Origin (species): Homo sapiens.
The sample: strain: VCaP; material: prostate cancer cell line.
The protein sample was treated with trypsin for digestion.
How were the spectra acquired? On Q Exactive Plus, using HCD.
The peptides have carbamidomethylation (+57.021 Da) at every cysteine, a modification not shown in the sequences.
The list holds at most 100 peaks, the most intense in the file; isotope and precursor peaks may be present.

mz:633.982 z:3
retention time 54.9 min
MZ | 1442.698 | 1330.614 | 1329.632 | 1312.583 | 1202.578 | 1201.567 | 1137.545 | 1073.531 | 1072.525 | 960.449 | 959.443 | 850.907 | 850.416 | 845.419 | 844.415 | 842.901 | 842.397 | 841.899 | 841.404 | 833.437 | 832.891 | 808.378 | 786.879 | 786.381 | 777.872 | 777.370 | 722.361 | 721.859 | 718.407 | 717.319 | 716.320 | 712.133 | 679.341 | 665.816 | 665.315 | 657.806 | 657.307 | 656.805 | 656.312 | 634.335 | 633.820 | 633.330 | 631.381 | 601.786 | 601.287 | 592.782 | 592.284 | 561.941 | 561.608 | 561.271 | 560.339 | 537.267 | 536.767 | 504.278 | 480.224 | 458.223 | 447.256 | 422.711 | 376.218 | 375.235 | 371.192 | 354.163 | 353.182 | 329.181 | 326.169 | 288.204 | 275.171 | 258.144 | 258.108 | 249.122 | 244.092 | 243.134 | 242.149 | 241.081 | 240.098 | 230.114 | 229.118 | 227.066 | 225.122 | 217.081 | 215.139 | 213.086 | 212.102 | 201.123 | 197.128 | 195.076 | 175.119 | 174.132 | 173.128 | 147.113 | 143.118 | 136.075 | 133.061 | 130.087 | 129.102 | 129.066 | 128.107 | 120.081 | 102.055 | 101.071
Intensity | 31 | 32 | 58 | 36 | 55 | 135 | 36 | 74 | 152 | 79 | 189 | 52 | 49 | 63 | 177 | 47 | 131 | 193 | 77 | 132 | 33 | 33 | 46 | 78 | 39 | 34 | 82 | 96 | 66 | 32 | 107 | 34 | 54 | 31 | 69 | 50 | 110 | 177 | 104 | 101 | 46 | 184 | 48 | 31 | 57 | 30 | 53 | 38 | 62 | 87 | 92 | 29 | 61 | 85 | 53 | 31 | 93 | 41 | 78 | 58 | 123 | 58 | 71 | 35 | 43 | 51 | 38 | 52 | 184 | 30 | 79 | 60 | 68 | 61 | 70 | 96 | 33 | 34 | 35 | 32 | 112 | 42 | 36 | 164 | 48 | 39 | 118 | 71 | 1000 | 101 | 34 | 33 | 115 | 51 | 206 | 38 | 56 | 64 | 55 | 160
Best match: SIQEIQELDKDD[-18.0106]ESLR [55%]; else SIQEIQELDKD[-18.0106]DESLR [35%]
The peaks do not settle the modification site.
From protein: Rho GDP-dissociation inhibitor 1 (ARHGDIA, P52565) | Measured neutral mass: 1898.924 Da
Matched peaks (first sequence): 173.128 (a2) | 841.899 (y14-NH3^2) | 959.443 (y8) | 258.108 (QE internal) | 656.805 (y11-NH3^2) | 844.415 (y7) | 201.123 (b2) | 101.071 (Imm-Q) | 1072.525 (y9) | 1201.567 (y10) | 842.397 (y14-NH3^2 isotope) | 371.192 (IQE internal) | 175.119 (y1) | 215.139 (EI-CO internal) | 657.307 (y11-NH3^2 isotope) | 716.320 (y6) | 656.312 (y11-H2O^2) | 230.114 (QE-CO internal) | 721.859 (y12^2) | 504.278 (y4) | 722.361 (y12^2 isotope) | 960.449 (y8 isotope) | 786.381 (y13^2) | 841.404 (y14-H2O^2) | 1073.531 (y9 isotope) | 174.132 (a2 isotope) | 353.182 (IQE-H2O internal) | 240.098 (QE-H2O internal) | 665.315 (y11^2) | 242.149 (IQ internal) | 845.419 (y7 isotope) | 536.767 (y9^2) | 243.134 (EI internal) | 1329.632 (y11) | 375.235 (y3) | 601.287 (y5) | 102.055 (Imm-E) | 1202.578 (y10 isotope) | 480.224 (y8^2) | 592.284 (y10-H2O^2) | 288.204 (y2) | 657.806 (y11-NH3^2 2nd isotope) | 850.416 (y14^2) | 842.901 (y14-NH3^2 2nd isotope) | 786.879 (y13^2 isotope) | 422.711 (y7^2) | 777.872 (y13-NH3^2) | 225.122 (EI-H2O internal) | 329.181 (b3) | 777.370 (y13-H2O^2) | 227.066 (D[-18.0106]E internal) | 229.118 (LD internal) | 217.081 (ES internal) | 717.319 (y6 isotope) | 458.223 (b4) | 1442.698 (y12) | 665.816 (y11^2 isotope) | 592.782 (y10-H2O^2 isotope) | 537.267 (y9^2 isotope)